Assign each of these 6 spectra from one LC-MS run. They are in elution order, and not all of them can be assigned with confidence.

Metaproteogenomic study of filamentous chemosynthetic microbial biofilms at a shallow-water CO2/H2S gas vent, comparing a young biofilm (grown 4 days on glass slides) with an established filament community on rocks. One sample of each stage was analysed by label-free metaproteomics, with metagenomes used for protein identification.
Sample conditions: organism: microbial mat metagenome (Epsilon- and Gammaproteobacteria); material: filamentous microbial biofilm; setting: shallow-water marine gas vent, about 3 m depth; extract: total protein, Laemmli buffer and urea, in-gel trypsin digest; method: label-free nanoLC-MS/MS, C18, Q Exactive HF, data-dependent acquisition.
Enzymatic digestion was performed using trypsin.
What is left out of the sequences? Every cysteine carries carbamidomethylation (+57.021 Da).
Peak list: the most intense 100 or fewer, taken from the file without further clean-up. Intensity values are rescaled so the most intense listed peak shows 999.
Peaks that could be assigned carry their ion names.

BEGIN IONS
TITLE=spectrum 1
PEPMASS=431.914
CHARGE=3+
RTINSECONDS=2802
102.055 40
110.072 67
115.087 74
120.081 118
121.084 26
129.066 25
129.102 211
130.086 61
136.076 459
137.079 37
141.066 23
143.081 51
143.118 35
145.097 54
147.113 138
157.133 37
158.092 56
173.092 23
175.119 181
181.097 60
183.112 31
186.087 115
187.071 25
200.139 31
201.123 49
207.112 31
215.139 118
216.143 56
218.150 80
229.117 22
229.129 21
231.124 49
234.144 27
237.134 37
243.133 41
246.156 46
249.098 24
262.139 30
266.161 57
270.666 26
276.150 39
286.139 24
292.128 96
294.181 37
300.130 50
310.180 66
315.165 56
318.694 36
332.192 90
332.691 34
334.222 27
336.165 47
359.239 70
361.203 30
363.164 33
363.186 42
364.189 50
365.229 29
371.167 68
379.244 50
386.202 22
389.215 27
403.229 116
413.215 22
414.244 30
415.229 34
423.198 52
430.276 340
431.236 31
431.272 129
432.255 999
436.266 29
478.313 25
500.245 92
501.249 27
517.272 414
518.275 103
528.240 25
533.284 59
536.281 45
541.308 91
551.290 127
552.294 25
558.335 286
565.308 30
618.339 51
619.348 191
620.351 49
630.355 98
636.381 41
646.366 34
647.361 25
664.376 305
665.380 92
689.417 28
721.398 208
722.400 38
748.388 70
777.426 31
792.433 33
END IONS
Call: unassigned

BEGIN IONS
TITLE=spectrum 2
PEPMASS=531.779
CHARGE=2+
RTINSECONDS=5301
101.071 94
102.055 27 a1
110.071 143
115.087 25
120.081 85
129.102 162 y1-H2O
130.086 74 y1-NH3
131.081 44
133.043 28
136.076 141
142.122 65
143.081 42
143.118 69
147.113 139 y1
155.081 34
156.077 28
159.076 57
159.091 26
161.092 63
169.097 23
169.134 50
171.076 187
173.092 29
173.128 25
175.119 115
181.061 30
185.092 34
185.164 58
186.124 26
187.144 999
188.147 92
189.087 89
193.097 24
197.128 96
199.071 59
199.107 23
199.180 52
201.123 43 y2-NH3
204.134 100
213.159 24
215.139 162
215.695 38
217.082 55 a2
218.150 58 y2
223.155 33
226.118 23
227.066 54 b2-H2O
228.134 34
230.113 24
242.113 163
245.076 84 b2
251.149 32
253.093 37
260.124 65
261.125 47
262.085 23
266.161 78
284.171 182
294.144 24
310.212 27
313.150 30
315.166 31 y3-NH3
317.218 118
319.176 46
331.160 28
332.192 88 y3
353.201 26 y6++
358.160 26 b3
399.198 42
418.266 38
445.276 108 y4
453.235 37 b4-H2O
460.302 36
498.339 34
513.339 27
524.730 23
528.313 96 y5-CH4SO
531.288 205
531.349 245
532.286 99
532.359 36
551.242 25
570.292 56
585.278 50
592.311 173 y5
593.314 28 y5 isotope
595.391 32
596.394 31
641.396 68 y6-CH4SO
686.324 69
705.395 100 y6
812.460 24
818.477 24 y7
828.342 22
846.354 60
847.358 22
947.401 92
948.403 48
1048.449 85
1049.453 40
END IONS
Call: EDLLM[Oxidation]INAK (confidence 0.99)
Chemical formula: C45H79N11O16S; Stretches of unproven order: E1-D2

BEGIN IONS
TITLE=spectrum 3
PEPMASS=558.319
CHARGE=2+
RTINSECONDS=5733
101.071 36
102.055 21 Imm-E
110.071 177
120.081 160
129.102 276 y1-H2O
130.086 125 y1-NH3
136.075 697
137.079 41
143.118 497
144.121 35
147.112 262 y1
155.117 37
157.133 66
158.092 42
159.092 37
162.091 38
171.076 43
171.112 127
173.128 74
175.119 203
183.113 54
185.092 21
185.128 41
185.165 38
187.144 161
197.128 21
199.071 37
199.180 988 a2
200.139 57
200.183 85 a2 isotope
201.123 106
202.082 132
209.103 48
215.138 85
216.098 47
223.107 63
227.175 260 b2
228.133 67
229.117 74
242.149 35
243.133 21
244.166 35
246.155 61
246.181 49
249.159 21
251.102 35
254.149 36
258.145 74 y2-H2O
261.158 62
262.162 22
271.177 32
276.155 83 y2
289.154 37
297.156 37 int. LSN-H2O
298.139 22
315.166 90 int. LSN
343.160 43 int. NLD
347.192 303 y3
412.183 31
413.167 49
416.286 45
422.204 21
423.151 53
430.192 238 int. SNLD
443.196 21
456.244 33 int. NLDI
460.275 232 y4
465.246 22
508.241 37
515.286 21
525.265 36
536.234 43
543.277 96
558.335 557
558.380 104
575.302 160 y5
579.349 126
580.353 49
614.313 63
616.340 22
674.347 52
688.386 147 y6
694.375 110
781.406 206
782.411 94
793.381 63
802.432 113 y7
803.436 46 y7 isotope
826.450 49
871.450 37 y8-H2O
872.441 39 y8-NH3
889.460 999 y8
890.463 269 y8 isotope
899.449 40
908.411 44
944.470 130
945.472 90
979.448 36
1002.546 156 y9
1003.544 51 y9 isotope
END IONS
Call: LLSNLDIAEK (confidence 0.99)
Chemical formula: C49H86N12O17; Stretches of unproven order: none

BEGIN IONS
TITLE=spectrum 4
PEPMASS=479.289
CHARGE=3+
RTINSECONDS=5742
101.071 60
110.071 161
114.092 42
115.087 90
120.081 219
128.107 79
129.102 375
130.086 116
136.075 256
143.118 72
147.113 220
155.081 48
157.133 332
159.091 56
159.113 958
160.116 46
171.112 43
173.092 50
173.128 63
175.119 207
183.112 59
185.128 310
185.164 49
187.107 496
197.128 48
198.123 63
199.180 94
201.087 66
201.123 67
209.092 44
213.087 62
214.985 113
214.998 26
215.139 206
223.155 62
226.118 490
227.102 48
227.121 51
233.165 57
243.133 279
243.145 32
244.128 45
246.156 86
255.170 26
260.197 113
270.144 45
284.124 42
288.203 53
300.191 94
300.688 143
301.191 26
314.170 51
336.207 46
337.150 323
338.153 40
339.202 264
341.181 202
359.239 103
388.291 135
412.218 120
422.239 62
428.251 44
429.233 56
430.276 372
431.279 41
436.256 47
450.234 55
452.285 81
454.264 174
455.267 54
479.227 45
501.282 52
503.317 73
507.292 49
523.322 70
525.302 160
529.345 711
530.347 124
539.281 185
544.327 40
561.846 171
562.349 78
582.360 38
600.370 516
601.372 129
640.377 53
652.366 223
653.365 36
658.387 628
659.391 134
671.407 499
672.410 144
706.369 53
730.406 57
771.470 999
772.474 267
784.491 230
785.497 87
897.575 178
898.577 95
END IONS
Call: unidentified

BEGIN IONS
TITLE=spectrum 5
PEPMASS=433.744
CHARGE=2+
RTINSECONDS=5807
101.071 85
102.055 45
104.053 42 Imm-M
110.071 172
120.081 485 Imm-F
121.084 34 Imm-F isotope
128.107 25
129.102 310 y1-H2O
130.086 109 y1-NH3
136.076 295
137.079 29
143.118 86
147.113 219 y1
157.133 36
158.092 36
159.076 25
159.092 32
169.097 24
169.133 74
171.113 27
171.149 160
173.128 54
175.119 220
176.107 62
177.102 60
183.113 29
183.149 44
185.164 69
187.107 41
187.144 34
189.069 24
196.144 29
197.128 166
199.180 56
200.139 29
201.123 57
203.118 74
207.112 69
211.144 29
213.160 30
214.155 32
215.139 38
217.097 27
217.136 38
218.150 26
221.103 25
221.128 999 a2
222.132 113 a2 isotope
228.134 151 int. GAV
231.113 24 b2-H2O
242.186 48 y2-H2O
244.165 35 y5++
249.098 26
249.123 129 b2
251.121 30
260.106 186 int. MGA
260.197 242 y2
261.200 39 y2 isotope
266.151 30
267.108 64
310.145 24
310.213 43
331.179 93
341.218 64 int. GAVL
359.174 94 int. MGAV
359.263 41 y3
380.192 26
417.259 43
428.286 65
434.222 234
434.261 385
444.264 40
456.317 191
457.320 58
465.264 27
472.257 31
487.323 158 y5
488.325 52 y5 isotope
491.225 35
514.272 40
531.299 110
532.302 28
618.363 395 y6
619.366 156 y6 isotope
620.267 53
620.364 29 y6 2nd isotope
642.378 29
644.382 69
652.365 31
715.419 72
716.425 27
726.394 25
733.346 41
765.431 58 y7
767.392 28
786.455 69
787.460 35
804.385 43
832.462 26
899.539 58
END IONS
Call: TFMGAVLK (confidence 0.90)
Chemical formula: C40H67N9O10S; Stretches of unproven order: G4-A5

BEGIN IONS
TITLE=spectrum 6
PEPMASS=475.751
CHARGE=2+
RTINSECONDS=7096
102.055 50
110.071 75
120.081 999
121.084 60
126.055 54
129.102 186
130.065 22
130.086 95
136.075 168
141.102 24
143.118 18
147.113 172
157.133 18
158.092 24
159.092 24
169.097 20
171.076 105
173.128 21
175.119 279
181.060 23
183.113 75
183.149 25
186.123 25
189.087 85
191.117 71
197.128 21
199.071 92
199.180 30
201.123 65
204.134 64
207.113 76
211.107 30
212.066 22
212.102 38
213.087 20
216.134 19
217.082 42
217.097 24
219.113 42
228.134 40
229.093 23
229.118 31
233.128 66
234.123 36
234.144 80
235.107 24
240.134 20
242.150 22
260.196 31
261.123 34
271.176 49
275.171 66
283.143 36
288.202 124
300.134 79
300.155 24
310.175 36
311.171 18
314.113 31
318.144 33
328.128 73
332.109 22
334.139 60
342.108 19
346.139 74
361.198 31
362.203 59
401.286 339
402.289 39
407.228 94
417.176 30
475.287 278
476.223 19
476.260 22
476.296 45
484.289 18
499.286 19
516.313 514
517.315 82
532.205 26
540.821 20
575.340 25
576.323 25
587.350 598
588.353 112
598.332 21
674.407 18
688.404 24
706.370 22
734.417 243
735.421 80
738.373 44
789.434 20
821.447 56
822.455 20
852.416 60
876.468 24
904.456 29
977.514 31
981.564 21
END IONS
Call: unknown